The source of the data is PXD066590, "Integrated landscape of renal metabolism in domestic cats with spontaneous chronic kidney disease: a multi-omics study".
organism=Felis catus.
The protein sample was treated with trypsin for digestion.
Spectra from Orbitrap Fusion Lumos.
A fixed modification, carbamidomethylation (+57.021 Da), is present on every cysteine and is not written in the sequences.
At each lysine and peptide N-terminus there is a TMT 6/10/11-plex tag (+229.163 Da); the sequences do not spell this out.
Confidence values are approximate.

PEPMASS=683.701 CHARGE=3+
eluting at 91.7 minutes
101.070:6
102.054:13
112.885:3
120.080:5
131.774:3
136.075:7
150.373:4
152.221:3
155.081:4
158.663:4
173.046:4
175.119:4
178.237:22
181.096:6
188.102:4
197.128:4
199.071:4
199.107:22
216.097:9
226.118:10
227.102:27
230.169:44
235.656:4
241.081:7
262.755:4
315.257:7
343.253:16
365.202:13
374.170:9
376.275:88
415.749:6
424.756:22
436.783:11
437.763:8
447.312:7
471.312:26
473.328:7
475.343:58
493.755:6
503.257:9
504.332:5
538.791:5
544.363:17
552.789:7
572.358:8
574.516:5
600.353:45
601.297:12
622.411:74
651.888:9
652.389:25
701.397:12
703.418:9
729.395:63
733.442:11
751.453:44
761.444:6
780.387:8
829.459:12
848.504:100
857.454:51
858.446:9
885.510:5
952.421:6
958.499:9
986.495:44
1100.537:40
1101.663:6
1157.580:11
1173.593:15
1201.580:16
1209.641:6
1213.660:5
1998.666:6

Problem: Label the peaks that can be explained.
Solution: 848.504 = y5 | 376.275 = y1 | 622.411 = y3 | 729.395 = b4 | 475.343 = y2 | 857.454 = b5 | 600.353 = b3 | 230.169 = whole tag | 986.495 = b6 | 751.453 = y4 | 1100.537 = b7 | 227.102 = PE internal | 471.312 = b2 | 199.107 = TP internal | 424.756 = y5 2+ | 1201.580 = b8 | 343.253 = b1 | 1173.593 = a8 | 102.054 = imm E | 829.459 = a5 | 701.397 = a4 | 733.442 = y4-H2O | 374.170 = PEF internal | 216.097 = NT internal | 958.499 = a6 | 572.358 = a3 | 315.257 = a1 | 415.749 = y5-H2O 2+ | 181.096 = TP-H2O internal | 101.070 = imm Q | 120.080 = imm F | 188.102 = NT-CO internal

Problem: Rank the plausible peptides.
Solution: LQEEQENTPEFVK, probability 0.99

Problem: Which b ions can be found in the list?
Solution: b1, b2, b3, b4, b5, b6, b7 and b8.